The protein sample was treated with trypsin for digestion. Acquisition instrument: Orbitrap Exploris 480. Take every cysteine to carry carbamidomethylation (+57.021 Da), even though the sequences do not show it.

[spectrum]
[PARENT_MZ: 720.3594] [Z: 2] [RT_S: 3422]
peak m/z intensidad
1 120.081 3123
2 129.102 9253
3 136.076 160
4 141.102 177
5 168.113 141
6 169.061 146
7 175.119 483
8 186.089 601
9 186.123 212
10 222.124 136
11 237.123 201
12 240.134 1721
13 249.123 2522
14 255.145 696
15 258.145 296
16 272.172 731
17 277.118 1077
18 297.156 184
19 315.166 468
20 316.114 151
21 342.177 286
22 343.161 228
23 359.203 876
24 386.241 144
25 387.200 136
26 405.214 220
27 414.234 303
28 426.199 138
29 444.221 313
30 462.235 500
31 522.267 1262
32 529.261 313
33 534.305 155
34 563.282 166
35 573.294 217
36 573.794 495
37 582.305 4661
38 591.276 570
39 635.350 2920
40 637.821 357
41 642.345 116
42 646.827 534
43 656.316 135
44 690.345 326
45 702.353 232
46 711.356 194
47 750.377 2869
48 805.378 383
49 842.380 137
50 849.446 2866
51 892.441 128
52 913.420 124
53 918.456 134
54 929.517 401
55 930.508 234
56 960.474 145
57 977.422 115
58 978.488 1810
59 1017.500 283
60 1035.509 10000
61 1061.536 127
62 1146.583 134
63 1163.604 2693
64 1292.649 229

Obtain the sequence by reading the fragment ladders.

The 2+ precursor ion, m/z 720.3594, has neutral mass 1438.704 Da.

y series, reading in from the C-terminus, initial value water plus a proton (19.018):
y1 175.119: +156.101 = R
y2 272.172: +97.053 = P
y3 359.203: +87.031 = S
y4 522.267: +163.064 = Y
y5 635.350: +113.083 = L/I
y6 750.377: +115.027 = D
y7 849.446: +99.069 = V
y8 978.488: +129.042 = E
y9 1035.509: +57.021 = G
y10 1163.604: +128.095 = K
y11 1292.649: +129.045 = E
From the end of the y ladder to the whole peptide (MH+): 147.06 = F

b series, N-terminal residue first, counted from a proton (1.007):
b2 277.118: +276.111 = perhaps E + F (order unknown)
b3 405.214: +128.096 = K
b4 462.235: +57.021 = G
b5 591.276: +129.041 = E
b6 690.345: +99.069 = V
b7 805.378: +115.033 = D
b8 918.456: +113.078 = L/I

The assignment is FEKGEVDIYSPR, and calculation gives its mass as 1438.709 Da. The steps do not tell L from I, so the letters chosen there are not shown by the ladders.

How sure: 99%
Explained peaks: 1035.509: y9+ | 582.305: y10++ | 120.081: imm F | 635.350: y5+ | 750.377: y6+ | 849.446: y7+ | 1163.604: y10+ | 249.123: a2+ | 978.488: y8+ | 240.134: internal EK-H2O | 522.267: y4+ | 277.118: b2+ | 359.203: y3+ | 272.172: y2+ | 255.145: y2-NH3+ | 591.276: b5+ | 646.827: y11++ | 462.235: b4+ | 573.794: y10-NH3++ | 175.119: y1+ | 315.166: internal EKG | 805.378: b7+ | 637.821: y11-H2O++ | 690.345: b6+ | 444.221: b4-H2O+ | 414.234: internal KGEV | 258.145: internal EK | 342.177: y3-NH3+ | 1017.500: y9-H2O+ | 1292.649: y11+ | 405.214: b3+ | 186.123: internal KG | 711.356: prec-H2O++ | 297.156: internal EKG-H2O | 563.282: a5+ | 136.076: imm Y | 960.474: y8-H2O+ | 387.200: b3-H2O+ | 918.456: b8+ | 1146.583: y10-NH3+